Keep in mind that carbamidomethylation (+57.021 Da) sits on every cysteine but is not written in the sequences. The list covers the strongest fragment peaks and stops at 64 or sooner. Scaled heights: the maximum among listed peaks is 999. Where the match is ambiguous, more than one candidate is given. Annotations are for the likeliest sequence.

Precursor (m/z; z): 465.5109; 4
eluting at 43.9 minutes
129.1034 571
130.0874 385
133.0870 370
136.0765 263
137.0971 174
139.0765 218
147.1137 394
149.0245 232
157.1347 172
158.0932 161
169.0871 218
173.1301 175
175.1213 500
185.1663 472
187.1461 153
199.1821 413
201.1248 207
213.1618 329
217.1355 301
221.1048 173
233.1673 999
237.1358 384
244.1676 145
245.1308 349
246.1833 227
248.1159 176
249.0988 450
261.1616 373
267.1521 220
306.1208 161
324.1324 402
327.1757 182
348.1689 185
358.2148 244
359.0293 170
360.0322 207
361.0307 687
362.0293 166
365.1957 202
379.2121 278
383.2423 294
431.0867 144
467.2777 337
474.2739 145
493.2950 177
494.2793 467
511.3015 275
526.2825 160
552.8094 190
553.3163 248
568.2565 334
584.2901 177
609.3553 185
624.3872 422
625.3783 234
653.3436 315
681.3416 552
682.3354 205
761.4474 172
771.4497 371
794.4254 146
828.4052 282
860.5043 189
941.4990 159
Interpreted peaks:
y1	147.1137
y2	246.1833
y3	383.2423
y4	511.3015
y5	624.3872
y6	771.4497
b2	261.1616
b5	584.2901
b6	681.3416
b7	828.4052
b8	941.4990
y1-18	129.1034
y1-17	130.0874
y4-18	493.2950
y4-17	494.2793
a2	233.1673
a6	653.3436
internal-ADH	324.1324
internal-PFL	358.2148
internal-QHV	365.1957
internal-IQH	379.2121
internal-FIQH	526.2825
Ranking: {"FLADHPFLFFIQHVK": "near certain"}
Calculated monoisotopic mass: 1857.9930 Da | Bonds covered: 11 of 14 | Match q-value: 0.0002 | From protein: Serpin B6 (Serpinb6a, A0ABK0LM84) | Neutral mass: 1858.014 Da

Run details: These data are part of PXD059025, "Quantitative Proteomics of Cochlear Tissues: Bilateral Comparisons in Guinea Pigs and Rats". The study covers Rattus norvegicus and Cavia porcellus. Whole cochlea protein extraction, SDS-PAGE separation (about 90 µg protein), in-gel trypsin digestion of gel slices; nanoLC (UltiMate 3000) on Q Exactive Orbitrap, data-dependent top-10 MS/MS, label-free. Recorded for this sample: run type: fraction series; material: cochlea (whole tissue); health: healthy; extract: SDS-PAGE in-gel trypsin digest; fraction: gel slice 2. Proteins were cut into peptides with trypsin. The spectra come from Q Exactive, and fragmentation was by HCD.